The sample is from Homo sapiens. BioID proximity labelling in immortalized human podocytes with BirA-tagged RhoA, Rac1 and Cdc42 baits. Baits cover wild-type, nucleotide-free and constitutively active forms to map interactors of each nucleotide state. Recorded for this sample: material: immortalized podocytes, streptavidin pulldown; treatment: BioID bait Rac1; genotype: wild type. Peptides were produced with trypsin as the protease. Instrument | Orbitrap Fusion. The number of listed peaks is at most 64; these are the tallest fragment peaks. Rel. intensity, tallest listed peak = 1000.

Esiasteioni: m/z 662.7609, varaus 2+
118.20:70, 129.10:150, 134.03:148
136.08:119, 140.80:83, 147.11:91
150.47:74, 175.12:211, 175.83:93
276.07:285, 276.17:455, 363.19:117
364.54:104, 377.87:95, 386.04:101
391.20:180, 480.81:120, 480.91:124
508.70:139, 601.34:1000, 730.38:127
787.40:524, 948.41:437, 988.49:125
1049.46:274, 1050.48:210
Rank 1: C[Carboxymethyl]NTC[Carboxymethyl]GEPITDR
Est. probability: 99%
Mods: carboxymethylation on C1 and carboxymethylation on C4 | Formula: C50H81N15O23S2 | Calculated mass: 1323.5071 Da | Bonds covered: 7 of 10 | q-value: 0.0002 | Observed mass: 1323.507 Da | Residues whose order the peaks leave open: C1-N2, P7-I8, T9-D10
Assignments:
118.20:70 [unknown], 129.10:150 [unknown], 134.03:148 [a1]
136.08:119 [unknown], 140.80:83 [unknown], 147.11:91 [unknown]
150.47:74 [unknown], 175.12:211 [y1], 175.83:93 [unknown]
276.07:285 [b2], 276.17:455 [unknown], 363.19:117 [unknown]
364.54:104 [unknown], 377.87:95 [unknown], 386.04:101 [unknown]
391.20:180 [y3], 480.81:120 [unknown], 480.91:124 [unknown]
508.70:139 [unknown], 601.34:1000 [y5], 730.38:127 [y6]
787.40:524 [y7], 948.41:437 [y8], 988.49:125 [unknown]
1049.46:274 [y9], 1050.48:210 [unknown]